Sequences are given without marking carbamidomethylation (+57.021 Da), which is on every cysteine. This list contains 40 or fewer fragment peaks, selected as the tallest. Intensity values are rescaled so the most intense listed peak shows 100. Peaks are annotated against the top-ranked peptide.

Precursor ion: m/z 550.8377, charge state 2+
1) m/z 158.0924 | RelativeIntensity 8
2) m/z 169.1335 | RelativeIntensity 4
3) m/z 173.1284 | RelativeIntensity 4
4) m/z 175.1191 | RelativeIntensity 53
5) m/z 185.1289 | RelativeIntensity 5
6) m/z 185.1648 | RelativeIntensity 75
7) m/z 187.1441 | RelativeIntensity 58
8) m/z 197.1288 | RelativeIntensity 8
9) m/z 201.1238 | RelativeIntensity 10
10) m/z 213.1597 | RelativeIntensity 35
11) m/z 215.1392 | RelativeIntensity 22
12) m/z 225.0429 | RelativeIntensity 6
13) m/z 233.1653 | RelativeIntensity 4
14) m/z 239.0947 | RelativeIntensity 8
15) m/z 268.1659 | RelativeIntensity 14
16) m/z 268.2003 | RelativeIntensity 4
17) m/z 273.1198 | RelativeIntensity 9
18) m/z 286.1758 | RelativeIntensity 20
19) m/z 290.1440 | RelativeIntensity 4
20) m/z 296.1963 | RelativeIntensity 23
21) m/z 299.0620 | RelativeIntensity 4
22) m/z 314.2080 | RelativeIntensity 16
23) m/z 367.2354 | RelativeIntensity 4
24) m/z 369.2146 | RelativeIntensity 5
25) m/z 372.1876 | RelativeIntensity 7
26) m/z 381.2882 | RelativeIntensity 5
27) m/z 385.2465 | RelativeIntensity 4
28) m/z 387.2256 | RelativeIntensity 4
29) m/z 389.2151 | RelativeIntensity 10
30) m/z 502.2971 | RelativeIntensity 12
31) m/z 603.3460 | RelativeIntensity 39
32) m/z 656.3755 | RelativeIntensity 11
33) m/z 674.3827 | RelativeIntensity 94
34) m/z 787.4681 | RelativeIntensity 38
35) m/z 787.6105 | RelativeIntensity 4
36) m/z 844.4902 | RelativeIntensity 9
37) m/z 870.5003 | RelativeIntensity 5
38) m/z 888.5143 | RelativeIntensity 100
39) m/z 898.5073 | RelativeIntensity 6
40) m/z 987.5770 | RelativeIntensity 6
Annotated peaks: 158.0924 y1-NH3, 173.1284 internal-VT-CO, 175.1191 y1, 185.1289 internal-IA, 185.1648 a2, 187.1441 internal-TI-CO, 197.1288 internal-TI-H2O, 201.1238 internal-VT, 213.1597 b2, 215.1392 internal-TI, 268.1659 internal-TIA-H2O, 273.1198 y2-NH3, 286.1758 internal-TIA, 290.1440 y2, 296.1963 b3-H2O, 314.2080 b3, 372.1876 y3-NH3, 385.2465 internal-VTIA, 387.2256 internal-TIAT, 389.2151 y3, 502.2971 y4, 603.3460 y5, 656.3755 y6-H2O, 674.3827 y6, 787.4681 y7, 870.5003 y8-H2O, 888.5143 y8, 987.5770 y9
Proposed sequence: LVTIATLVDR, probability 99%
Theoretical neutral mass: 1099.6601 Da
Intensity explained: 91%
Backbone bonds with an ion: 9 of 9
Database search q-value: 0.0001
Order not fixed by the main ion series: none

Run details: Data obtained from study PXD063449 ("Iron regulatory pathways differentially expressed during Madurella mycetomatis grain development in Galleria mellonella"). Origin (species): Madurella mycetomatis. The sample: strain: MM55; material: mycelia; treatment: iron limitation; time: 7 days; medium: iron-deplete yeast nitrogen base with glucose and glutamine, pH 6.5; extract: SDS lysate, FASP tryptic digest. Peptides were produced with trypsin as the protease. The mass spectrometer used was Q Exactive, with HCD as the fragmentation method.